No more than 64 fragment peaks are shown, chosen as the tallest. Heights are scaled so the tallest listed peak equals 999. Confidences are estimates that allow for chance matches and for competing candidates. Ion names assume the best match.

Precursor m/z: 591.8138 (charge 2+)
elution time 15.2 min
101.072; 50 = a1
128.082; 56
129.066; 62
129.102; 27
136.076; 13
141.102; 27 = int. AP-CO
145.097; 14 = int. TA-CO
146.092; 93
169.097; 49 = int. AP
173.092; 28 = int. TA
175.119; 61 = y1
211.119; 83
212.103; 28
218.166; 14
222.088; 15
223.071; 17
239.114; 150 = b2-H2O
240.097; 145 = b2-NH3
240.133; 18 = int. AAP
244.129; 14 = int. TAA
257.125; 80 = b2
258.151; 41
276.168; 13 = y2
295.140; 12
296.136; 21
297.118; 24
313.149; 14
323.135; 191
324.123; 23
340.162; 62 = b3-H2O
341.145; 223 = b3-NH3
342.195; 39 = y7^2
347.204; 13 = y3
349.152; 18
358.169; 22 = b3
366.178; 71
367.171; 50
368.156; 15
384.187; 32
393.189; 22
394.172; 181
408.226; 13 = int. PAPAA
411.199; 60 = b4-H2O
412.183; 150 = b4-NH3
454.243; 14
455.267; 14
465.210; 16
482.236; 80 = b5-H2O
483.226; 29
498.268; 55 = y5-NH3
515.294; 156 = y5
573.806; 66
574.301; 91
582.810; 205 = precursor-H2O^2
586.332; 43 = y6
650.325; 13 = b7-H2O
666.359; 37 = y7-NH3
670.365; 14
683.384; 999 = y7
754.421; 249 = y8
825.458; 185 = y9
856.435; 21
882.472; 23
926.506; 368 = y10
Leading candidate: QQTAAPAPAATR (99%)
Formula: C49H83N17O17 | Theoretical neutral mass: 1181.6153 Da | Error: -1.9 ppm | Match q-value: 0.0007 | Precursor neutral mass: 1181.613 Da | Cleavage: one end was not made by the enzyme

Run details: Peptides were produced with trypsin as the protease. Spectra were acquired on Q Exactive.